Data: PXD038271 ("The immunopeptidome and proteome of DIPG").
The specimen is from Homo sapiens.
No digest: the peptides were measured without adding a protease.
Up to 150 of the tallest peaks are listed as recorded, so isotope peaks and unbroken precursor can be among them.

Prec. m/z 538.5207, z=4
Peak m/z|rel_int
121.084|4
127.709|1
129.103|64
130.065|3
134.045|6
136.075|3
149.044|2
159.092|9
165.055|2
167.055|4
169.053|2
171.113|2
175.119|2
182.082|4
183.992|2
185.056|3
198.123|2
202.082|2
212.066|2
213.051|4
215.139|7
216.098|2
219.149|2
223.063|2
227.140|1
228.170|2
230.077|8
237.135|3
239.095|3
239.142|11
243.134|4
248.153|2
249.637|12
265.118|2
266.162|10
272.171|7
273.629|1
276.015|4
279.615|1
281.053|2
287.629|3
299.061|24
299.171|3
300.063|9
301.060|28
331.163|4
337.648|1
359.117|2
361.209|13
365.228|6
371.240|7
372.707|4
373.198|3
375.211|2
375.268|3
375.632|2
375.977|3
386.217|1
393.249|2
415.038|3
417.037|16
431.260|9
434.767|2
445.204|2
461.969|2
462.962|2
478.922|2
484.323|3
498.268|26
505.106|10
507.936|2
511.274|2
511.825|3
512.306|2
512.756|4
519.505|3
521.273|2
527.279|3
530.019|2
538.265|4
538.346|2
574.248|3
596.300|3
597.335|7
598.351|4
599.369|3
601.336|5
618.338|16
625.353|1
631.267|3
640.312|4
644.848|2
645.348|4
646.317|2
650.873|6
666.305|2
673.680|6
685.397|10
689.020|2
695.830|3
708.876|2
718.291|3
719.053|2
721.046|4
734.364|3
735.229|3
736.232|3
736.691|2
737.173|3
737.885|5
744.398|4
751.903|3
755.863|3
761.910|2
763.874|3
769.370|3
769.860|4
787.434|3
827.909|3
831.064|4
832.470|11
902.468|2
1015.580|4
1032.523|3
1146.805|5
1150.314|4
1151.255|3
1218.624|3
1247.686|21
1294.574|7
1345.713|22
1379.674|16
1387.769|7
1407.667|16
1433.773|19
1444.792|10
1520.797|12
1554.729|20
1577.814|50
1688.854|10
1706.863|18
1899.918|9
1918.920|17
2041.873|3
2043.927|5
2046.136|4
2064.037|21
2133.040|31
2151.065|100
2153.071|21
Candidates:
1) SKDNEGSWFRSLFVHKVD | near certain
Modifications: none | Formula: C97H143N27O29 | Calculated monoisotopic mass: 2150.0545 Da | Intensity explained: 43% | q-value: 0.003 | Protein match: Protein NipSnap homolog 1 (NIPSNAP1, Q9BPW8) | Position in protein: 36-53 | Measured neutral mass: 2150.054 Da | Stretches of unproven order: K2-D3, F9-S11
Assigned peaks:
parent: 2151.07
y(13): 1577.81
y(4): 498.27
y(17): 2064.04
y(10): 1247.69
b(13): 1554.73
y(11): 1433.77
y(14): 1706.86
b(16): 1918.92
b(12): 1407.67
a(12): 1379.67
y(3): 361.21
y(12): 1520.80
y(4)++: 249.64
y(14)-H2O: 1688.85
imm. W: 159.09
y(5): 597.34
b(11): 1294.57
y(1): 134.05
int(VHK): 365.23
y(6)++: 372.71
b(3): 331.16
b(16)+++: 640.31
y(6): 744.40
b(5)++: 287.63
b(5): 574.25
y(12)-H2O++: 751.90
b(6): 631.27
y(17)++: 1032.52
b(12)-NH3++: 695.83
b(7): 718.29
y(5)++: 299.17
b(13)-NH3++: 769.37
int(DNE): 359.12
y(11)-NH3++: 708.88
b(4): 445.20
b(2)-H2O: 198.12